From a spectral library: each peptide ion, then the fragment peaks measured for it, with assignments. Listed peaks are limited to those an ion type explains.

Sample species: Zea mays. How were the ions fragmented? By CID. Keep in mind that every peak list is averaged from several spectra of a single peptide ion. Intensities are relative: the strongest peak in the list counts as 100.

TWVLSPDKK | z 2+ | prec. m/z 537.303
786.463   100 [y7]
687.392   81 [y6]
574.312   43 [y5]
487.280   29 [y4]
288.127   25 [b2]
260.135   17 [a2]
341.176   12 [internal PDK]
387.193   12 [b3]
768.444   8 [y7-H2O]
275.201   7 [y2]
556.297   6 [y5-H2O]
972.537   6 [y8]
669.397   5 [y6-H2O]
428.207   4 [internal SPDK]
469.268   3 [y4-H2O]
300.110   2 [internal SPD]
Confidence: almost certain, 99%